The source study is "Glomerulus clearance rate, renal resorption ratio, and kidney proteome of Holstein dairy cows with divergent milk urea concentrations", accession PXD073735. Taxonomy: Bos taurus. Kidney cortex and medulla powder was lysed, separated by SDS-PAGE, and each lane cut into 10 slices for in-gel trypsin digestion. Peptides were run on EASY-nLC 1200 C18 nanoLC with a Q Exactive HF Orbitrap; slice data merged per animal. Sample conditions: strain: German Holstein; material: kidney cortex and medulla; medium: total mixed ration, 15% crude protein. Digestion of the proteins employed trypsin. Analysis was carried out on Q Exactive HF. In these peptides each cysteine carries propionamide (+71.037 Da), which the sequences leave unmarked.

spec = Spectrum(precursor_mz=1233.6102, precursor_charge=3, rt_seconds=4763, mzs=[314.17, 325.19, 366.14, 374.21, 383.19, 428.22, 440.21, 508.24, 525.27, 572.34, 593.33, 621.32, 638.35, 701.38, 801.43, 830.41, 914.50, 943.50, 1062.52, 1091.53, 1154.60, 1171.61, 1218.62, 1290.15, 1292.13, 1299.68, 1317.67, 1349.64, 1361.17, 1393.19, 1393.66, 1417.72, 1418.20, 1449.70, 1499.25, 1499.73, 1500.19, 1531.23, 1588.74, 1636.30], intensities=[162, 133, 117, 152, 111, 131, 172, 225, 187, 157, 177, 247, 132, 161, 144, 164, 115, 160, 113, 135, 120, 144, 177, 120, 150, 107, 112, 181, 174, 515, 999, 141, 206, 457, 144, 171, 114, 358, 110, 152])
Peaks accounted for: {"y26++": 1393.19, "y27++": 1449.70, "y28++": 1531.23, "b6-NH3": 621.32, "b5-NH3": 508.24, "b5": 525.27, "y25++": 1349.64, "y23++": 1218.62, "y26-CH4SO++": 1361.17, "DNPI internal": 440.21, "b28++": 1499.73, "y7": 830.41, "b3": 314.17, "y6": 701.38, "y8": 943.50, "y5": 572.34, "PIY internal": 374.21, "y30++": 1636.30, "y24++": 1292.13, "b7": 801.43, "y10": 1171.61, "NPI internal": 325.19, "b6": 638.35, "b4": 428.22, "y21++": 1154.60, "b8": 914.50, "y19++": 1062.52, "y11": 1299.68}
ID: VVDNPIYLSDM[Oxidation]GAALTGAESHELQEVLEETNIPK
Match confidence: 99%
Chemical formula: C160H256N40O58S | Calculated mass: 3697.8033 Da | Error: +1.5 ppm | Share of listed intensity explained: 68% | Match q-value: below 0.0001 | Organism: Bos taurus | Residues whose order the peaks leave open: V1-D3, G12-A13, A14-L15, T16-L23, E25-V26, T30-K34